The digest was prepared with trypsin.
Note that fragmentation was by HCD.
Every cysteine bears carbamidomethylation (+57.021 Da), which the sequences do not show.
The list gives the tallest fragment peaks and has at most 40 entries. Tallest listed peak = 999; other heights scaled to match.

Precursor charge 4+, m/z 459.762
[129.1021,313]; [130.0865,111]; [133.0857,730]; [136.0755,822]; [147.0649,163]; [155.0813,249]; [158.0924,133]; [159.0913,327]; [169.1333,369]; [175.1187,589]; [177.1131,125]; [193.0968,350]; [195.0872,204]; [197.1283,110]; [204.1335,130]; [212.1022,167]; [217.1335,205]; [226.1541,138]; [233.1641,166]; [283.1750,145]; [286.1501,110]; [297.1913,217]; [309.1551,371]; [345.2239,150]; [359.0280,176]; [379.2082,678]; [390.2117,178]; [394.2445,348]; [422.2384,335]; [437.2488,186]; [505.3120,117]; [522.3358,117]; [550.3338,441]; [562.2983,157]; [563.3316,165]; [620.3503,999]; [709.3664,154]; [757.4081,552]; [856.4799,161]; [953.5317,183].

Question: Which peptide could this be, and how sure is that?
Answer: KPGPGLIGYPVHGFLQR (confidence 99%)

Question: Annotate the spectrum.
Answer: b(3)-H2O++ at 133.0857; Imm-Y at 136.0755; PG internal at 155.0813; y(1)-NH3+ at 158.0924; PV-CO internal at 169.1333; y(1)+ at 175.1187; HG internal at 195.0872; PV internal at 197.1283; GPG internal at 212.1022; b(2)+ at 226.1541; b(3)+ at 283.1750; y(2)-NH3+ at 286.1501; PGPG internal at 309.1551; y(6)++ at 379.2082; PGPGL internal at 422.2384; b(5)+ at 437.2488; a(6)+ at 522.3358; b(6)+ at 550.3338; y(4)+ at 563.3316; y(5)+ at 620.3503; y(6)+ at 757.4081; y(7)+ at 856.4799; y(8)+ at 953.5317

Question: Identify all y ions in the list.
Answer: y1, y4, y5, y6, y7 and y8.